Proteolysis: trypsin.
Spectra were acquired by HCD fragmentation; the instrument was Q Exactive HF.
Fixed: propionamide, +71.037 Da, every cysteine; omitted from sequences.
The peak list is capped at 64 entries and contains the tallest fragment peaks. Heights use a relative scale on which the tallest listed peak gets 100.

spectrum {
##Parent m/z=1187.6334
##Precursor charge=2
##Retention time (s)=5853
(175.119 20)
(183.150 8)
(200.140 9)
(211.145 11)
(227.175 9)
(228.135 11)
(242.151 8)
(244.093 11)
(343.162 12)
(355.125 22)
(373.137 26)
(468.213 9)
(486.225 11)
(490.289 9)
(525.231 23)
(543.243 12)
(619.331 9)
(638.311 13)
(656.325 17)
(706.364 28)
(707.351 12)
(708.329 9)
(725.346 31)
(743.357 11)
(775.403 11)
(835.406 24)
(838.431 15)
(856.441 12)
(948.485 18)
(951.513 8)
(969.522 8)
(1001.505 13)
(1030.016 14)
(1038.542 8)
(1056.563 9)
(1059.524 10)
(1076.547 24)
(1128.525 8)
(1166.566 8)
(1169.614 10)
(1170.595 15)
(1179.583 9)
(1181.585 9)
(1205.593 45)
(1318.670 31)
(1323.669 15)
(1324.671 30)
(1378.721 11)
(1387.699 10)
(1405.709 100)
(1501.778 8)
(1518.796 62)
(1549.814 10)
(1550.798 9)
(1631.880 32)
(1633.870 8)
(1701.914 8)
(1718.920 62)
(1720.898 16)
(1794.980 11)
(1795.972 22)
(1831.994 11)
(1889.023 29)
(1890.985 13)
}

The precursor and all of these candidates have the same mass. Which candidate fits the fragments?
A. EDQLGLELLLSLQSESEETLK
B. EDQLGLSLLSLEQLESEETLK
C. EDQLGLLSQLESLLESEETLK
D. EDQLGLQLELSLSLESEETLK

B (EDQLGLSLLSLEQLESEETLK). Count the b and y ions that match: 11 for A, 22 for B, 14 for C and 12 for D.

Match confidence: 90%
Marked peaks: 490.29 y(4), 619.33 y(5), 706.36 y(6), 835.41 y(7), 948.49 y(8), 1076.55 y(9), 1205.59 y(10), 1318.67 y(11), 1405.71 y(12), 1518.80 y(13), 1631.88 y(14), 1718.92 y(15), 1831.99 y(16), 1889.02 y(17), 373.14 b(3), 486.23 b(4), 543.24 b(5), 656.33 b(6), 743.36 b(7), 856.44 b(8), 969.52 b(9), 1056.56 b(10), 1059.52 y(9)-NH3, 1387.70 y(12)-H2O, 1501.78 y(13)-NH3, 355.13 b(3)-H2O, 468.21 b(4)-H2O, 525.23 b(5)-H2O, 638.31 b(6)-H2O, 725.35 b(7)-H2O, 838.43 b(8)-H2O, 951.51 b(9)-H2O, 1038.54 b(10)-H2O, 227.18 internal LL, 242.15 internal QL, 244.09 internal DQ